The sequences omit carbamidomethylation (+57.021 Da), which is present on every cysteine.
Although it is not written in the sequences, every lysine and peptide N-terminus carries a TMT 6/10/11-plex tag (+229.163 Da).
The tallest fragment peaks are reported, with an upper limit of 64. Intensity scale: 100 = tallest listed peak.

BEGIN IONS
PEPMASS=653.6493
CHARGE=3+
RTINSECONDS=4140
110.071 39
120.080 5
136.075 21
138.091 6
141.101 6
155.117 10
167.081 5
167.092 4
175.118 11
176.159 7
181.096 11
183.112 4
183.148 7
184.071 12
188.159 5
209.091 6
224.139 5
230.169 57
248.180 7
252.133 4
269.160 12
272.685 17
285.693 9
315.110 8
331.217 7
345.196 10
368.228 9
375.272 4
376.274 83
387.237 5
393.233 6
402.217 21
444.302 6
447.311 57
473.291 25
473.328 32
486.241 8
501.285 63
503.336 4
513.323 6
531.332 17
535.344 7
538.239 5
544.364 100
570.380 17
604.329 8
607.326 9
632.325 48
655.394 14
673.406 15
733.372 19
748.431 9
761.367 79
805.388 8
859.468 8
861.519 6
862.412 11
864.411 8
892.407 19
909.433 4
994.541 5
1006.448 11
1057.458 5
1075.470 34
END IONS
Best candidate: DGVMEMNS[Phospho]IEPAK, 99%
PTMs: phosphorylation on S8; Chemical formula: C74[13C]8H138N17[15N]2O29PS2; Theoretical neutral mass: 1957.9296 Da; Bonds covered: 11 of 12; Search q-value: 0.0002; Protein: Solute carrier family 2, facilitated glucose transporter member 3 (SLC2A3, P11169); Protein positions: 478-490
Ions assigned: 230.17 (cleaved tag), 272.69 (y3^2), 345.20 (b1), 376.27 (y1), 402.22 (b2), 447.31 (y2), 473.29 (a3), 501.29 (b3), 544.36 (y3), 604.33 (a4), 632.33 (b4), 655.39 (y4-H2O), 673.41 (y4), 733.37 (a5), 761.37 (b5), 864.41 (a6), 892.41 (b6), 1006.45 (b7), 1075.47 (b8-H3PO4)

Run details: The material is from Homo sapiens. Recorded for this sample: material: biliary tract cancer cells; strain: KKU-100; time: 30 min; extract: Fe(III)-IMAC phosphopeptide enrichment. Peptides were generated by digestion with trypsin. The data come from Q Exactive.